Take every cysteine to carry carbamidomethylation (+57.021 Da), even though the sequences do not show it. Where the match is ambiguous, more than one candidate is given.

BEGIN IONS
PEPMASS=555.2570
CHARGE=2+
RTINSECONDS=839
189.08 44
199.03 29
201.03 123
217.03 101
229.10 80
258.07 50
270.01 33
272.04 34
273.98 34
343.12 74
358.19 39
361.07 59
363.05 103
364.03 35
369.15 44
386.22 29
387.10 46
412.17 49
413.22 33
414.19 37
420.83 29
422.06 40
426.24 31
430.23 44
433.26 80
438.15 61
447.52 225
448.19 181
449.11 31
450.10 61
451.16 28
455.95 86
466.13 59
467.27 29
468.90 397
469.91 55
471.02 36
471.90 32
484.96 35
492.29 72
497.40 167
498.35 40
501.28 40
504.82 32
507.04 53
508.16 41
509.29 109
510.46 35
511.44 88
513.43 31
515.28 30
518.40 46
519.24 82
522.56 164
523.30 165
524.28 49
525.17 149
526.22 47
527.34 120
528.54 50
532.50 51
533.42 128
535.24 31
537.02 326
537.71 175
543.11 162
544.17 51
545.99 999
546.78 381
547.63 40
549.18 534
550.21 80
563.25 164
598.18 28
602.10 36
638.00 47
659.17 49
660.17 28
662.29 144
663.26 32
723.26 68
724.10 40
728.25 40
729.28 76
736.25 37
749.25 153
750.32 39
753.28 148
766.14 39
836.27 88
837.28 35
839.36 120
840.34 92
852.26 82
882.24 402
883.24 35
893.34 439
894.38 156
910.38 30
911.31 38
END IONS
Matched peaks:
363.05 → y3
492.29 → y4
549.18 → y5
662.29 → y6
749.25 → y7
836.27 → y8
893.34 → y9
217.03 → b2
273.98 → b3
361.07 → b4
448.19 → b5
258.07 → y2-H2O
199.03 → b2-H2O
343.12 → b4-H2O
543.11 → b6-H2O
729.28 → b8-H2O
189.08 → a2
545.99 → precursor-H2O++
364.03 → y3 isotope
449.11 → b5 isotope
544.17 → b6-H2O isotope
550.21 → y5 isotope
663.26 → y6 isotope
750.32 → y7 isotope
837.28 → y8 isotope
894.38 → y9 isotope
Rank 1: SEGSSIGESTR [0.99]
Calculated monoisotopic mass: 1108.4996 Da
Precursor error: -0.2 ppm
Bond coverage: 7 of 10
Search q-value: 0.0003

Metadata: Recorded for this sample: run type: standard; material: synthetic tryptic peptide pool. Tandem mass spectra were obtained on Orbitrap Fusion ETD by means of CID fragmentation. MS2 resolution: low (0.5 m/z tolerance). Material: synthetic peptides.